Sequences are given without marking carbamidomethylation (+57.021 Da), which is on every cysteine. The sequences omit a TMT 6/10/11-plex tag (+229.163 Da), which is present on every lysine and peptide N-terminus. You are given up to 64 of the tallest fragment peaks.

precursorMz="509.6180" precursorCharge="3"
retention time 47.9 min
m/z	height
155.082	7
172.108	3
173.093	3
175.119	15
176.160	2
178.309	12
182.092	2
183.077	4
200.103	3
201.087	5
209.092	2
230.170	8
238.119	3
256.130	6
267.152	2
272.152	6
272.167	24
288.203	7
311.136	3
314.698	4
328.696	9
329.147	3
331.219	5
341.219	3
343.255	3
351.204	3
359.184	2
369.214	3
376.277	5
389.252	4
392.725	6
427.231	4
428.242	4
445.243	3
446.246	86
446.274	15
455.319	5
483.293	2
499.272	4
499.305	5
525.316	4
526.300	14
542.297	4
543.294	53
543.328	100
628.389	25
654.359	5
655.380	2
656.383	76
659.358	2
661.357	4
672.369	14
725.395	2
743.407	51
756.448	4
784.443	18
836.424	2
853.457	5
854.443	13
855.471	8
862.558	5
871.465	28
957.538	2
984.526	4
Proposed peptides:
#1 TDPLQAEPGTIR	99%
Mods: only the fixed ones; Error: +1.2 ppm; Share of listed intensity explained: 86%; Bond coverage: 11 of 11; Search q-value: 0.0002; Stretches of unproven order: none
Peak annotations: 175.119 y1 | 288.203 y2 | 389.252 y3 | 446.274 y4 | 543.328 y5 | 272.167 y5(2+) | 672.369 y6 | 743.407 y7 | 871.465 y8 | 331.219 b1 | 446.246 b2 | 543.294 b3 | 656.383 b4 | 784.443 b5 | 855.471 b6 | 984.526 b7 | 525.316 y5-H2O | 526.300 y5-NH3 | 654.359 y6-H2O | 725.395 y7-H2O | 853.457 y8-H2O | 854.443 y8-NH3 | 427.231 y8-H2O(2+) | 628.389 a4 | 756.448 a5 | 155.082 int. PG | 172.108 int. QA-CO | 173.093 int. AE-CO | 183.077 int. AE-H2O | 200.103 int. QA | 201.087 int. AE | 238.119 int. PGT-H2O | 256.130 int. PGT | 311.136 int. QAE-H2O | 329.147 int. QAE | 369.214 int. PGTI | 230.170 intact tag

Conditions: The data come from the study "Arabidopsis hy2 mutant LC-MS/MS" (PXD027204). The sample was prepared from Arabidopsis thaliana. Experimental condition: strain: Col-4; material: seedlings; genotype: wild type; medium: half-strength Murashige and Skoog, 1% sucrose, agar; fraction: 5. Proteolytic enzyme: trypsin. Instrument = Orbitrap Fusion Lumos; fragmentation = HCD.